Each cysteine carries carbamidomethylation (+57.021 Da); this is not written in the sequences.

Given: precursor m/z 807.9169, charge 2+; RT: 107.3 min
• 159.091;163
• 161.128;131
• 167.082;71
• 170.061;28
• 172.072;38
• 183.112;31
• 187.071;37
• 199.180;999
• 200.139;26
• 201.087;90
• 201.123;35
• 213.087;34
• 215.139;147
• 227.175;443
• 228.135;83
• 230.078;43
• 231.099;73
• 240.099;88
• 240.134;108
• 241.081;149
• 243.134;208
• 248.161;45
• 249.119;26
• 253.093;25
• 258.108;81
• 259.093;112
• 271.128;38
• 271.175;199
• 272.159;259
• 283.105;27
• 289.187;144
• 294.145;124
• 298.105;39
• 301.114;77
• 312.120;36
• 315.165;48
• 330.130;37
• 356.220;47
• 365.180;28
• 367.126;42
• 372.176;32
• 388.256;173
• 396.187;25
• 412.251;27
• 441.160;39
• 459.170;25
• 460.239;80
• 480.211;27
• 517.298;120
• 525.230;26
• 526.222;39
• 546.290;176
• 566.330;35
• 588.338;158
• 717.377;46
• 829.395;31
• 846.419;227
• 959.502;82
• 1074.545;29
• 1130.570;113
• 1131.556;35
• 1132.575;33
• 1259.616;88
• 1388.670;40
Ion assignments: none
Sequences that fit: no peptide assigned

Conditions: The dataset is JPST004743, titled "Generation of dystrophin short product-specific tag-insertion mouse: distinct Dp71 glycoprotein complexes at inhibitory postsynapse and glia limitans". Species of origin: Mus musculus. The enzyme used for digestion was trypsin. Measured on Q Exactive (HCD).